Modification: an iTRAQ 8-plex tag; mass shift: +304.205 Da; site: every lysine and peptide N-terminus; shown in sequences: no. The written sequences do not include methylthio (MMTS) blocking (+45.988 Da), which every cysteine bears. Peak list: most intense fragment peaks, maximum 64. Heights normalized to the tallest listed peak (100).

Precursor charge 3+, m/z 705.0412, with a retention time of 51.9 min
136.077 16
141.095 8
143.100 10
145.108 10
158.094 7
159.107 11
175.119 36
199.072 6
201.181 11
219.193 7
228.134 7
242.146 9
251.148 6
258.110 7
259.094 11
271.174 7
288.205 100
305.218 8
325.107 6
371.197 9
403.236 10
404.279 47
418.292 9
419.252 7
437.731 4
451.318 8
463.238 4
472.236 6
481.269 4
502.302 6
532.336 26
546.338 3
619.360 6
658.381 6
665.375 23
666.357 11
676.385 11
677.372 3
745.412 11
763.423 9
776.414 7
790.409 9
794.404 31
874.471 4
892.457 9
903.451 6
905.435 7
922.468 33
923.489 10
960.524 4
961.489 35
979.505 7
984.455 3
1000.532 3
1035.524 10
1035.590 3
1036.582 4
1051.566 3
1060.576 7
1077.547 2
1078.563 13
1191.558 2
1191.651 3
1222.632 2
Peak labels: {"288.21": "y2", "404.28": "b1", "175.12": "y1", "961.49": "b7-H2O", "922.47": "y7", "794.40": "y6", "532.34": "b2", "665.38": "y5", "136.08": "Y immonium", "1078.56": "b8", "676.39": "b4", "745.41": "b5-H2O", "403.24": "y3", "763.42": "b5", "892.46": "b6", "979.51": "b7", "158.09": "y1-NH3", "905.44": "y7-NH3", "258.11": "int. QE", "271.17": "y2-NH3", "1060.58": "b8-H2O", "502.30": "y4", "619.36": "b3", "658.38": "b4-H2O", "874.47": "b6-H2O", "1191.65": "b9"}
Rank 1: VQSGSESVIQEYVDLR (prob. 99%)
Error: +0.6 ppm; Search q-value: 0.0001; Precursor neutral mass: 2112.102 Da; Order not shown by the fragments: none

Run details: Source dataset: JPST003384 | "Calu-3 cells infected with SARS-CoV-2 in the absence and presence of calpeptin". The analysed material came from Homo sapiens. Sample details: strain: Calu-3; material: cells. The peptides come from proteins digested with trypsin. Spectra from TripleTOF 5600.